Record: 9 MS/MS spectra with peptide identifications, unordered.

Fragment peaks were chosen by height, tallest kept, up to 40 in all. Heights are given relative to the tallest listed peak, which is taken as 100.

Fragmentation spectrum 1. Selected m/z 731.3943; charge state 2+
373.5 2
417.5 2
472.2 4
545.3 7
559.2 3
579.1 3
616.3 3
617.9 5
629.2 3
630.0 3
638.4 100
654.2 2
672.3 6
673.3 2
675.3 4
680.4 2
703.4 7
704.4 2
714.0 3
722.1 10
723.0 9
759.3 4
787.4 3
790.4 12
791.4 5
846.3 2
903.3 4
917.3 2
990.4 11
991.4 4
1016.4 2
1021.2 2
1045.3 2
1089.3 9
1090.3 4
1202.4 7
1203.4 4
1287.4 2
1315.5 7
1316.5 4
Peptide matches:
#1 LREFEANNDLLK (prob. 85%)
Peak identities:
373.5 2 none
417.5 2 none
472.2 4 none
545.3 7 none
559.2 3 none
579.1 3 none
616.3 3 none
617.9 5 none
629.2 3 none
630.0 3 none
638.4 100 none
654.2 2 none
672.3 6 none
673.3 2 none
675.3 4 b5
680.4 2 none
703.4 7 none
704.4 2 none
714.0 3 none
722.1 10 parent-H2O(2+)
723.0 9 none
759.3 4 none
787.4 3 y7
790.4 12 none
791.4 5 none
846.3 2 none
903.3 4 none
917.3 2 none
990.4 11 none
991.4 4 none
1016.4 2 none
1021.2 2 none
1045.3 2 y9-H2O
1089.3 9 b9
1090.3 4 b9 iso1
1202.4 7 b10
1203.4 4 b10 iso1
1287.4 2 none
1315.5 7 b11
1316.5 4 b11 iso1

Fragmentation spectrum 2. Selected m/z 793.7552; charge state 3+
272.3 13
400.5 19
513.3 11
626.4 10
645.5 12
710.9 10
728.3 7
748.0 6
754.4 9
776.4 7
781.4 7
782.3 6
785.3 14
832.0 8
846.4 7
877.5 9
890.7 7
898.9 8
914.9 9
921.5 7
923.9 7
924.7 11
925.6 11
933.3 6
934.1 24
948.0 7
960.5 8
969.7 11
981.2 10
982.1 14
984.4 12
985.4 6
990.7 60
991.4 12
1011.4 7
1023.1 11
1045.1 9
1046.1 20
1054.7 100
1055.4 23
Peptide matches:
#1 EMLKEFEFNSISGLQLIQPR (prob. 90%)
Peak identities:
272.3 13 y2
400.5 19 y3
513.3 11 y4
626.4 10 y5
645.5 12 none
710.9 10 none
728.3 7 none
748.0 6 b13-H2O(2+)
754.4 9 y6
776.4 7 none
781.4 7 none
782.3 6 none
785.3 14 none
832.0 8 none
846.4 7 none
877.5 9 b15(2+)
890.7 7 none
898.9 8 none
914.9 9 none
921.5 7 none
923.9 7 none
924.7 11 y8
925.6 11 none
933.3 6 none
934.1 24 b16(2+)
948.0 7 none
960.5 8 none
969.7 11 none
981.2 10 none
982.1 14 none
984.4 12 none
985.4 6 none
990.7 60 b17(2+)
991.4 12 none
1011.4 7 none
1023.1 11 none
1045.1 9 none
1046.1 20 none
1054.7 100 b18(2+) or b8
1055.4 23 none

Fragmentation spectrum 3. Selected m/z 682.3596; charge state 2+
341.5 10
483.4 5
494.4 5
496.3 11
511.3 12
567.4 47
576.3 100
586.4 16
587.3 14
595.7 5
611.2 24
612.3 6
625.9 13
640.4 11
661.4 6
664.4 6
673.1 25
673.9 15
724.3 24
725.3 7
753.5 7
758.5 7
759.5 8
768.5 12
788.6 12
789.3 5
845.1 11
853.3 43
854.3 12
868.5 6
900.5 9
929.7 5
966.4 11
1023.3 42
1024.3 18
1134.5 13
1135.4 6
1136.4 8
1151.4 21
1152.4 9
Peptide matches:
#1 IVQGLELDDFSK (prob. 99%)
Peak identities:
341.5 10 none
483.4 5 a5
494.4 5 b5-NH3
496.3 11 y4
511.3 12 b5
567.4 47 y10-H2O(2+)
576.3 100 y10(2+)
586.4 16 none
587.3 14 none
595.7 5 none
611.2 24 y5
612.3 6 none
625.9 13 y11(2+)
640.4 11 b6
661.4 6 none
664.4 6 none
673.1 25 parent-H2O(2+)
673.9 15 none
724.3 24 y6
725.3 7 y6 iso1
753.5 7 b7
758.5 7 none
759.5 8 none
768.5 12 none
788.6 12 none
789.3 5 none
845.1 11 none
853.3 43 y7
854.3 12 y7 iso1
868.5 6 b8
900.5 9 none
929.7 5 none
966.4 11 y8
1023.3 42 y9
1024.3 18 y9 iso1
1134.5 13 y10-NH3
1135.4 6 y10-NH3 iso1
1136.4 8 none
1151.4 21 y10
1152.4 9 y10 iso1

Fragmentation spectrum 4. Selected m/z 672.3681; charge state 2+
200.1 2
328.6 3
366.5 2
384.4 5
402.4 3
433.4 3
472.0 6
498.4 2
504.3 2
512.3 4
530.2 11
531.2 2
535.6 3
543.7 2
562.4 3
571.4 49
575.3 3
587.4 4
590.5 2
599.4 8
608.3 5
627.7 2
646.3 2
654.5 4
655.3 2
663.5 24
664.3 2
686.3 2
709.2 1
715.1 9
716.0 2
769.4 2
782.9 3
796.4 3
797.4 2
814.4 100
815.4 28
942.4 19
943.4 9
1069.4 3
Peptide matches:
#1 SDAKKPAAAASAQK (prob. 99%)
Peak identities:
200.1 2 none
328.6 3 none
366.5 2 none
384.4 5 none
402.4 3 b4
433.4 3 y4
472.0 6 y10(2+)
498.4 2 none
504.3 2 y5
512.3 4 b5-H2O
530.2 11 b5
531.2 2 b5 iso1
535.6 3 none
543.7 2 none
562.4 3 y12-H2O(2+)
571.4 49 y12(2+)
575.3 3 y6
587.4 4 none
590.5 2 none
599.4 8 a6 or b13(2+)
608.3 5 none
627.7 2 none
646.3 2 y7
654.5 4 none
655.3 2 none
663.5 24 parent-H2O(2+)
664.3 2 none
686.3 2 none
709.2 1 none
715.1 9 none
716.0 2 none
769.4 2 b8
782.9 3 none
796.4 3 y9-H2O
797.4 2 none
814.4 100 y9
815.4 28 y9 iso1
942.4 19 y10
943.4 9 y10 iso1
1069.4 3 b12

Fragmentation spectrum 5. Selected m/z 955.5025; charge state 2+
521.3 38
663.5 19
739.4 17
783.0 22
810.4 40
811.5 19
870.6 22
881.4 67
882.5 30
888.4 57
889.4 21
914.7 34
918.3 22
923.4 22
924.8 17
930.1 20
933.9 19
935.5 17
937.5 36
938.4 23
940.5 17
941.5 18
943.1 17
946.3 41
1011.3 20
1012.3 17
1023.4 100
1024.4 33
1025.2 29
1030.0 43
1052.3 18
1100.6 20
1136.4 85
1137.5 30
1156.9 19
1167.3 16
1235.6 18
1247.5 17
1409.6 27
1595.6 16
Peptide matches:
#1 QSVWSSVLAAAM(ox)AANFLK (prob. 90%)
Peak identities:
521.3 38 y4
663.5 19 y6
739.4 17 none
783.0 22 none
810.4 40 y7
811.5 19 y7 iso1
870.6 22 b8-NH3
881.4 67 y8
882.5 30 y8 iso1
888.4 57 none
889.4 21 none
914.7 34 none
918.3 22 none
923.4 22 none
924.8 17 none
930.1 20 none
933.9 19 none
935.5 17 y9-NH3
937.5 36 none
938.4 23 none
940.5 17 b9-H2O
941.5 18 b9-NH3
943.1 17 none
946.3 41 parent-H2O(2+)
1011.3 20 none
1012.3 17 none
1023.4 100 y10
1024.4 33 y10 iso1
1025.2 29 none
1030.0 43 none
1052.3 18 none
1100.6 20 b11
1136.4 85 y11
1137.5 30 y11 iso1
1156.9 19 none
1167.3 16 none
1235.6 18 y12
1247.5 17 b12
1409.6 27 y14
1595.6 16 y15

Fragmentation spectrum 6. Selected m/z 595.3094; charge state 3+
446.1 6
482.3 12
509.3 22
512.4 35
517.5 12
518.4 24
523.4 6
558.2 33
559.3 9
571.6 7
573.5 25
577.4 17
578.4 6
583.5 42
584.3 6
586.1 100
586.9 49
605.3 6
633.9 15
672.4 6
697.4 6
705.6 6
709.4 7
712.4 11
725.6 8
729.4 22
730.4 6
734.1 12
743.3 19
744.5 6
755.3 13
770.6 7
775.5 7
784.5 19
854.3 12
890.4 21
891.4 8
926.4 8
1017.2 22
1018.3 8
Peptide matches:
#1 ESTSLKDFFGNPSVKK (prob. 99%)
Peak identities:
446.1 6 none
482.3 12 none
509.3 22 none
512.4 35 y9(2+)
517.5 12 none
518.4 24 b5
523.4 6 y14(3+)
558.2 33 y5
559.3 9 y5 iso1
571.6 7 none
573.5 25 none
577.4 17 none
578.4 6 none
583.5 42 none
584.3 6 none
586.1 100 none
586.9 49 none
605.3 6 none
633.9 15 y11(2+)
672.4 6 y6
697.4 6 none
705.6 6 none
709.4 7 none
712.4 11 y7-NH3
725.6 8 none
729.4 22 y7
730.4 6 y7 iso1
734.1 12 y13(2+)
743.3 19 b7-H2O
744.5 6 b7-H2O iso1
755.3 13 b14(2+)
770.6 7 none
775.5 7 y14-H2O(2+)
784.5 19 y14(2+)
854.3 12 none
890.4 21 b8-H2O
891.4 8 b8-H2O iso1
926.4 8 none
1017.2 22 none
1018.3 8 none

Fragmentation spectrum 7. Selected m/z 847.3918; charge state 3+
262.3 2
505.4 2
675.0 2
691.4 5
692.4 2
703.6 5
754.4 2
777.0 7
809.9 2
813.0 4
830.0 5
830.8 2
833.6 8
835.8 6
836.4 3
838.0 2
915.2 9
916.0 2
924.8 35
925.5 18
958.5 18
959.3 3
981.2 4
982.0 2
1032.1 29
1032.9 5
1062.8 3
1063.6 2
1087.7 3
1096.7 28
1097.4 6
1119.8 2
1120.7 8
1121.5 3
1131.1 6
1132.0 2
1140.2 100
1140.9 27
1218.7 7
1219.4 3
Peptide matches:
#1 NFSEFSYIFGMDEQNISDLKR (prob. 90%)
Peak identities:
262.3 2 b2
505.4 2 none
675.0 2 none
691.4 5 none
692.4 2 none
703.6 5 y12(2+)
754.4 2 none
777.0 7 y13(2+)
809.9 2 none
813.0 4 none
830.0 5 none
830.8 2 none
833.6 8 y14(2+)
835.8 6 none
836.4 3 none
838.0 2 none
915.2 9 y15(2+)
916.0 2 none
924.8 35 none
925.5 18 none
958.5 18 y16(2+)
959.3 3 none
981.2 4 none
982.0 2 none
1032.1 29 y17(2+)
1032.9 5 none
1062.8 3 b18(2+)
1063.6 2 none
1087.7 3 y18-H2O(2+)
1096.7 28 y18(2+)
1097.4 6 none
1119.8 2 b19(2+)
1120.7 8 none
1121.5 3 none
1131.1 6 y19-H2O(2+)
1132.0 2 none
1140.2 100 y19(2+)
1140.9 27 none
1218.7 7 none
1219.4 3 none

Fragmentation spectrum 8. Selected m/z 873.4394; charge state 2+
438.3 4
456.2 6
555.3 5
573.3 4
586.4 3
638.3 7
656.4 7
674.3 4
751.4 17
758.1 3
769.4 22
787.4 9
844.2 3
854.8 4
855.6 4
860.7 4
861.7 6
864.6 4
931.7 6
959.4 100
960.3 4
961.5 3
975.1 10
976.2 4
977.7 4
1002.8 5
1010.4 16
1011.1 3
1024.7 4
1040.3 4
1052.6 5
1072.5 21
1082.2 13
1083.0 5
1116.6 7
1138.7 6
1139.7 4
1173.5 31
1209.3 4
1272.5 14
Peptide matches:
#1 SIDSAVTLPFEYTFR (prob. 90%)
Peak identities:
438.3 4 none
456.2 6 b5-H2O
555.3 5 b6-H2O
573.3 4 b6
586.4 3 y4
638.3 7 none
656.4 7 b7-H2O
674.3 4 b7
751.4 17 none
758.1 3 none
769.4 22 b8-H2O
787.4 9 b8
844.2 3 none
854.8 4 none
855.6 4 none
860.7 4 none
861.7 6 none
864.6 4 none
931.7 6 none
959.4 100 y7
960.3 4 y7 iso1
961.5 3 none
975.1 10 none
976.2 4 none
977.7 4 none
1002.8 5 none
1010.4 16 none
1011.1 3 none
1024.7 4 none
1040.3 4 none
1052.6 5 none
1072.5 21 y8
1082.2 13 none
1083.0 5 none
1116.6 7 none
1138.7 6 none
1139.7 4 none
1173.5 31 y9
1209.3 4 none
1272.5 14 y10

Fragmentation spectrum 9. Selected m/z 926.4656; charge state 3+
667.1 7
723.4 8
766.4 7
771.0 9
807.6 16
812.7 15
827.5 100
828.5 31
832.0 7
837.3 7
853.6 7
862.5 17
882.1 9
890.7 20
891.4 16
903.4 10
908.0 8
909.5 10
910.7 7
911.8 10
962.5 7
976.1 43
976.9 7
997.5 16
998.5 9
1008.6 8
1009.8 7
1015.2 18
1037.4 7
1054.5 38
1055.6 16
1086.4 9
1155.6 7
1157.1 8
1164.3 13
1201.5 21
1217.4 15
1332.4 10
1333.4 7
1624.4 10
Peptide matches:
#1 VDIDENTDLAMDYEVGAVPVLLVMR (prob. 90%)
Peak identities:
667.1 7 none
723.4 8 y13(2+)
766.4 7 none
771.0 9 none
807.6 16 none
812.7 15 b14(2+)
827.5 100 y7
828.5 31 y7 iso1
832.0 7 none
837.3 7 y15-H2O(2+)
853.6 7 none
862.5 17 b15(2+)
882.1 9 y16(2+)
890.7 20 b16(2+)
891.4 16 none
903.4 10 none
908.0 8 none
909.5 10 y8-NH3
910.7 7 y8-NH3 iso1
911.8 10 none
962.5 7 none
976.1 43 b18(2+)
976.9 7 none
997.5 16 y9
998.5 9 y9 iso1
1008.6 8 none
1009.8 7 none
1015.2 18 b9 or b19-H2O(2+)
1037.4 7 none
1054.5 38 y10
1055.6 16 y10 iso1
1086.4 9 b10
1155.6 7 none
1157.1 8 none
1164.3 13 none
1201.5 21 none
1217.4 15 b11
1332.4 10 b12
1333.4 7 b12 iso1
1624.4 10 none

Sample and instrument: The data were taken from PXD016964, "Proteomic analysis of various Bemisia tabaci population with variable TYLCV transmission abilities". This one is from Bemisia tabaci. Recorded for this sample: material: whole adult insects; medium: cotton seedlings. The proteins underwent trypsin digestion. Instrument | LTQ Orbitrap Velos. Fragments were measured at unit resolution, so match them within 0.5 m/z.